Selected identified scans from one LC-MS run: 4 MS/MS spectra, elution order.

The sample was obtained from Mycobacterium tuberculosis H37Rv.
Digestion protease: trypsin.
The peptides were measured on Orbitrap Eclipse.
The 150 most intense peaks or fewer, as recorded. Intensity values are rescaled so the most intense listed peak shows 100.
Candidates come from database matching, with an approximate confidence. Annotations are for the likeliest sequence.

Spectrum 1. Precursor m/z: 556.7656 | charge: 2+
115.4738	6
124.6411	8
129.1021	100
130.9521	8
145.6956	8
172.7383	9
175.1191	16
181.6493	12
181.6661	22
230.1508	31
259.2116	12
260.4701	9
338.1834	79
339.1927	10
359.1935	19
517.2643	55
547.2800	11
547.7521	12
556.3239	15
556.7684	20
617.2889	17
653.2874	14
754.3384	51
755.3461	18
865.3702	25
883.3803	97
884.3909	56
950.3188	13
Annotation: 175.1191 (y1), 230.1508 (b2), 338.1834 (y2), 359.1935 (b3), 556.7684 (parent(2+)), 653.2874 (y5), 754.3384 (y6), 755.3461 (y6+i), 865.3702 (y7-18), 883.3803 (y7), 884.3909 (y7+i)
Putative IDs:
* TKETAEDYR (confidence 99%)
Matched intensity: 57%
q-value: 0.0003
Precursor neutral mass: 1111.517 Da

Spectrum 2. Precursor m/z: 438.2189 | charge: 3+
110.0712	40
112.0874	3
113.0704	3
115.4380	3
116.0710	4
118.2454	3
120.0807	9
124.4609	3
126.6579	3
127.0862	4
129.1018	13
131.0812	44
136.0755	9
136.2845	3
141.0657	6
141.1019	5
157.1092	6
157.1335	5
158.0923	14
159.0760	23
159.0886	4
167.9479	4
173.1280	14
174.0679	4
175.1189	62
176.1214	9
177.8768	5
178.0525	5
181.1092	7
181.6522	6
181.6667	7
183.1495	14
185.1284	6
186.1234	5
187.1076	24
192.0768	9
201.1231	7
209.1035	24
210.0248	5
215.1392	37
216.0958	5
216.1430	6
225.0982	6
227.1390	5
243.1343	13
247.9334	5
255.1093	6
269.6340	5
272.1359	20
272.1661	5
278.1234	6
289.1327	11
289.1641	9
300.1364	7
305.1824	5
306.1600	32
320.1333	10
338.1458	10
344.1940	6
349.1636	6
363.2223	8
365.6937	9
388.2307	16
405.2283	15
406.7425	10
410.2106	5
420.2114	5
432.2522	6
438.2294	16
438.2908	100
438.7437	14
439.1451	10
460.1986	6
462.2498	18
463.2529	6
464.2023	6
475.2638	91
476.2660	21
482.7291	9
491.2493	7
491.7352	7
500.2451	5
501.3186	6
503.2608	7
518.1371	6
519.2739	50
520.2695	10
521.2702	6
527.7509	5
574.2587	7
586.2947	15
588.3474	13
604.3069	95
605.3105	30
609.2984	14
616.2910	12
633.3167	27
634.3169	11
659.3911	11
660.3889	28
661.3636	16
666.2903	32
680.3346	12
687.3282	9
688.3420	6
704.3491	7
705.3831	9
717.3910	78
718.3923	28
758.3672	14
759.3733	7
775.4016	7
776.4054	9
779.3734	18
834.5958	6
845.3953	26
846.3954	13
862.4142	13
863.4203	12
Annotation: 110.0712 (immonium H), 112.0874 (immonium R-17), 157.1092 (y1-18), 158.0923 (y1-17), 175.1189 (y1), 176.1214 (y1+i), 215.1392 (a2), 216.1430 (a2+i), 243.1343 (b2), 269.6340 (b5(2+)), 289.1327 (y2-17), 306.1600 (y2), 320.1333 (EAH-18 internal), 338.1458 (EAH internal), 405.2283 (y3), 462.2498 (y4), 463.2529 (y4+i), 491.7352 (y10-17(2+)), 500.2451 (y10(2+)), 519.2739 (y5), 609.2984 (b6), 616.2910 (y6-17), 633.3167 (y6), 634.3169 (y6+i), 680.3346 (b7), 687.3282 (y7-17), 704.3491 (y7), 758.3672 (y8-17), 759.3733 (y8-17+i), 775.4016 (y8), 845.3953 (y9-17), 846.3954 (y9-17+i), 862.4142 (y9), 863.4203 (y9+i)
Putative IDs:
* LEAHSAANGGVMR (confidence 99%)
Matched intensity: 32%
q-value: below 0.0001
Precursor neutral mass: 1311.635 Da

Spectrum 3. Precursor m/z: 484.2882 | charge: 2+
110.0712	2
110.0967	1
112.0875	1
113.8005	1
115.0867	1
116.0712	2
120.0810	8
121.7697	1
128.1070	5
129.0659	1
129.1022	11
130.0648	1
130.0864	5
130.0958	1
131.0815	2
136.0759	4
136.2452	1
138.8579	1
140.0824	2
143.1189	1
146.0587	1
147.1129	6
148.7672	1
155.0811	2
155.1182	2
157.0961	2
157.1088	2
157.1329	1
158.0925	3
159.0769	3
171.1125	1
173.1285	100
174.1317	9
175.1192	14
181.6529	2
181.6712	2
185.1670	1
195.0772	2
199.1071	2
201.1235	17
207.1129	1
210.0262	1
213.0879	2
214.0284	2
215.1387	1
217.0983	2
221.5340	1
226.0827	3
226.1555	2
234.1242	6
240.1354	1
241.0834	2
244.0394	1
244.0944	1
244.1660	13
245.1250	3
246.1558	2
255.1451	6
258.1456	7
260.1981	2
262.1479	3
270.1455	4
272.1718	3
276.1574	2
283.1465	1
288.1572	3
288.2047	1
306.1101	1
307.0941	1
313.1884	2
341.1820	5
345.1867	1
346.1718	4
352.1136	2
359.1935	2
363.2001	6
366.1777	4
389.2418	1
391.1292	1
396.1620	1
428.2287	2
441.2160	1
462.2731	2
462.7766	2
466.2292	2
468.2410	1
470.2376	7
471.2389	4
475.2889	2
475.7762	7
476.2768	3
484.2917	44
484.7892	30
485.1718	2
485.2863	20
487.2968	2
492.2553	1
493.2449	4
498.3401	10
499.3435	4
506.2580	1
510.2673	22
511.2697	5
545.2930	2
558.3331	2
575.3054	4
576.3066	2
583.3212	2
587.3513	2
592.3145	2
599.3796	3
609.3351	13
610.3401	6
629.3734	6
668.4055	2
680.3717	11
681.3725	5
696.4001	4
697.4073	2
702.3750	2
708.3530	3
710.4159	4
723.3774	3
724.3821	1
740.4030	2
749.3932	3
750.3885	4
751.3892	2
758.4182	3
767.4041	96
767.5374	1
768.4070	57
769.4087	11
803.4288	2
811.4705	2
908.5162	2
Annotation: 112.0875 (immonium R-17), 157.1088 (y1-18), 158.0925 (y1-17), 175.1192 (y1), 255.1451 (y2-17), 272.1718 (y2), 470.2376 (b4), 471.2389 (b4+i), 475.2889 (parent-18(2+)), 475.7762 (parent-17(2+)), 476.2768 (parent-17(2+)+i), 484.2917 (parent(2+)), 484.7892 (parent(2+)+i), 485.2863 (parent(2+)+2i), 498.3401 (y4), 499.3435 (y4+i), 583.3212 (b5), 668.4055 (a6), 696.4001 (b6), 697.4073 (b6+i), 710.4159 (y6), 811.4705 (y7)
Putative IDs:
* RTPDLLPR (confidence 90%)
Matched intensity: 23%
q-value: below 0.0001
Precursor neutral mass: 966.562 Da
Likely interfering peptide: TVSAVFTSR, 2+, precursor 484.27. Ions: 201.1235 (b2), 288.1572 (b3), 359.1935 (b4), 363.2001 (y3), 510.2673 (y4), 609.3351 (y5), 680.3717 (y6), 767.4041 (y7)

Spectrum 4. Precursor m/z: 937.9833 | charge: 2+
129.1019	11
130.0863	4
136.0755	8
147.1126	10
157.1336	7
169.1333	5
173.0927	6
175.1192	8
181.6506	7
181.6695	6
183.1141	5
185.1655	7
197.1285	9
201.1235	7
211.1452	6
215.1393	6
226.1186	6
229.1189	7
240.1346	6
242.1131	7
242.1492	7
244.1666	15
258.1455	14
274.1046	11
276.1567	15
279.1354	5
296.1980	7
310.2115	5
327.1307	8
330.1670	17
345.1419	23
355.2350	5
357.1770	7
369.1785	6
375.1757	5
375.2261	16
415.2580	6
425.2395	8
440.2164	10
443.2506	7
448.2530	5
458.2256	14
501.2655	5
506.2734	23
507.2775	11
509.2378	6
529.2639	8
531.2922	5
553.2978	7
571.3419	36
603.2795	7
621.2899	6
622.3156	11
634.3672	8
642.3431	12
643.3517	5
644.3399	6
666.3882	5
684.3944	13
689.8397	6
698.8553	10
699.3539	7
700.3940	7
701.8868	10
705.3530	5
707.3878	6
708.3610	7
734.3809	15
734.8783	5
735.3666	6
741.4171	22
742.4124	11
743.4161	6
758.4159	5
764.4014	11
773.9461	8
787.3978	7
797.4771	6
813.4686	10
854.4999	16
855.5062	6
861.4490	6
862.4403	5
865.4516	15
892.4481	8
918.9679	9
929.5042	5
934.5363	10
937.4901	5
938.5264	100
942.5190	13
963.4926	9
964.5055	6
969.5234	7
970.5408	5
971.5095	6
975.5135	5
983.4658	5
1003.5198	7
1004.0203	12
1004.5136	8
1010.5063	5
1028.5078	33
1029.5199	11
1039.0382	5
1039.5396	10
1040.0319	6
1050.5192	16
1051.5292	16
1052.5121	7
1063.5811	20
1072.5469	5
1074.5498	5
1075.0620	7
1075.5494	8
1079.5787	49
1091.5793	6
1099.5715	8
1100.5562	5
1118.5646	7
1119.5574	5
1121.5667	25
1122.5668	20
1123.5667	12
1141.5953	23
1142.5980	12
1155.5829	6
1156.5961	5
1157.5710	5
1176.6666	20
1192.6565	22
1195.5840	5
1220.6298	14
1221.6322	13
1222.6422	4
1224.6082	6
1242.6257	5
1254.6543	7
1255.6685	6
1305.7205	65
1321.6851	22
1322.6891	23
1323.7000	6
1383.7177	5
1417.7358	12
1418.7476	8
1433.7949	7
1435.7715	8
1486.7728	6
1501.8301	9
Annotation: 129.1019 (y1-18), 130.0863 (y1-17), 136.0755 (immonium Y), 147.1126 (y1), 244.1666 (y2), 274.1046 (b3), 327.1307 (b4-18), 345.1419 (b4), 440.2164 (b5-18), 448.2530 (y4), 458.2256 (b5), 531.2922 (y5-18), 603.2795 (b6-18), 621.2899 (b6), 734.3809 (b7), 764.4014 (y8), 865.4516 (y9), 1028.5078 (y10), 1029.5199 (y10+i), 1141.5953 (y11), 1142.5980 (y11+i), 1417.7358 (y13), 1418.7476 (y13+i)
Putative IDs:
* SADAIYLLYTGGTTGFPK (confidence 99%)
Matched intensity: 17%
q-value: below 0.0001
Precursor neutral mass: 1873.952 Da
Likely interfering peptide: LTDLQLLHELEPVVEK, 2+, precursor 938.53. Ions: 215.1393 (b2), 276.1567 (y2), 330.1670 (b3), 375.2261 (y3), 443.2506 (b4), 684.3944 (b6), 700.3940 (y6), 797.4771 (b7), 934.5363 (b8), 942.5190 (y8), 1063.5811 (b9), 1079.5787 (y9), 1176.6666 (b10), 1192.6565 (y10), 1501.8301 (b13)